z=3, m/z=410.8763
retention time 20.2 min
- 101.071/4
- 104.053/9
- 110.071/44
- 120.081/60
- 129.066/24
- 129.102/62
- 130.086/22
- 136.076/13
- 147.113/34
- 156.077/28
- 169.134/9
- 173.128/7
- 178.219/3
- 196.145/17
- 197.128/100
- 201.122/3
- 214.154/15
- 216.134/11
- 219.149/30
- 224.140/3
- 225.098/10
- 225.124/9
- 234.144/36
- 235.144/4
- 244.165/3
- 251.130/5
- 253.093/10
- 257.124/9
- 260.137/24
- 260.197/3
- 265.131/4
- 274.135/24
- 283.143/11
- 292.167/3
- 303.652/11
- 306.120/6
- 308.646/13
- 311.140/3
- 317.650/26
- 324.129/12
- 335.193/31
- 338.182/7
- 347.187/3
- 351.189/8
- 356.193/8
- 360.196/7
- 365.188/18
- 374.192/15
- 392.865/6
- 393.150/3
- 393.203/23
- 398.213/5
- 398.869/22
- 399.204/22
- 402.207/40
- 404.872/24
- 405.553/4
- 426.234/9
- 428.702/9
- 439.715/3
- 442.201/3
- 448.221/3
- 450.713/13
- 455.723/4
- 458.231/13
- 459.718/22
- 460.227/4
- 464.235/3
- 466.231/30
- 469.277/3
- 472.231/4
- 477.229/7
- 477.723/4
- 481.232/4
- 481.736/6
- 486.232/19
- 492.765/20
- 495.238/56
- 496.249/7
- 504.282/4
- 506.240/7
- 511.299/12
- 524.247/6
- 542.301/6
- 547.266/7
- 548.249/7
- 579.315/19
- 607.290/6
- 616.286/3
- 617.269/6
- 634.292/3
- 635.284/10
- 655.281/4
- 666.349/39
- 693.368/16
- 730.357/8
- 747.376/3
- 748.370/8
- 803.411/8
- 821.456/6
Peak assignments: y1-H2O = 129.102; y9++ = 495.238; imm. H = 110.071; y7++ = 402.207; y6 = 666.349; y2 = 234.144; y1 = 147.113; y3 = 335.193; y4 = 466.231; b6-H2O++ = 317.650; precursor-H2O+++ = 404.872; b5-H2O++ = 274.135; y7-H2O++ = 393.203; y1-NH3 = 130.086; y8++ = 459.718; y9-H2O++ = 486.232; y5 = 579.315; b7-H2O++ = 374.192; a2 = 214.154; y8-H2O++ = 450.713; internal ADH = 324.129; b5++ = 283.143; y2-H2O = 216.134; internal DH = 253.093; b6-NH3 = 635.284; internal HS = 225.098; imm. M = 104.053; b2-NH3 = 225.124; b7-NH3 = 748.370; y7 = 803.411; b5-NH3 = 548.249; internal HSL = 338.182; internal SL-CO = 173.128; b5-H2O = 547.266; a1 = 101.071; y2 isotope = 235.144; y8++ isotope = 460.227; b2-H2O = 224.140; y4-H2O = 448.221; internal SL = 201.122; b6-H2O = 634.292; b8-H2O++ = 439.715; b7-H2O = 747.376
Peptide: QIADHSLMTSK, probability 99%
PTMs: none; Chemical formula: C51H87N15O18S; Intensity explained: 53%; Bonds covered: 9 of 10; Neutral mass: 1229.607 Da; Residues the ladder does not order: Q1-I2

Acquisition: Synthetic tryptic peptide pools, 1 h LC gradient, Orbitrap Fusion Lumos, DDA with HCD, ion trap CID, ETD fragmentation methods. Experimental condition: run type: standard; material: synthetic tryptic peptide pool. Peptide fragmentation: HCD. Source: synthetic peptides.